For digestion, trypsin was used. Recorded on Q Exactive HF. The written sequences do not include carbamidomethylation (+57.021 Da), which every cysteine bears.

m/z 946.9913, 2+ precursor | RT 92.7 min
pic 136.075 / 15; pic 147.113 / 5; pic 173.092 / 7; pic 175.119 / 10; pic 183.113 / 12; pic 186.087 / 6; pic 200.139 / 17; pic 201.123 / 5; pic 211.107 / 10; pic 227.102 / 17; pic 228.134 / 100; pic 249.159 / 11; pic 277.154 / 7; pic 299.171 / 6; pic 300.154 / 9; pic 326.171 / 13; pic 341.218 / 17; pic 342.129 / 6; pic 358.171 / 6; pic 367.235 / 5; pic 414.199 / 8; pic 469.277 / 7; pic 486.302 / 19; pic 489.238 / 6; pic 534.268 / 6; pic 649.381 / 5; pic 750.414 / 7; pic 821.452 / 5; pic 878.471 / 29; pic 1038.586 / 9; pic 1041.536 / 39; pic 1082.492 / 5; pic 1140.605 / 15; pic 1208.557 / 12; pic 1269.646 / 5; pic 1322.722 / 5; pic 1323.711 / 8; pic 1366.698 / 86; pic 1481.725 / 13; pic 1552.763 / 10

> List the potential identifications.
INIADPEVYGATYPLTR [99%]

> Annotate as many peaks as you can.
immonium Y 136.08
AT internal 173.09
y1 175.12
a2 200.14
b2-NH3 211.11
PE internal 227.10
b2 228.13
NIA internal 299.17
IAD internal 300.15
PEV internal 326.17
b3 341.22
DPE internal 342.13
NIAD internal 414.20
y4-NH3 469.28
y4 486.30
y6 750.41
y7 821.45
y8 878.47
y9 1041.54
y10 1140.61
y11 1269.65
y12 1366.70
y13 1481.73
y14 1552.76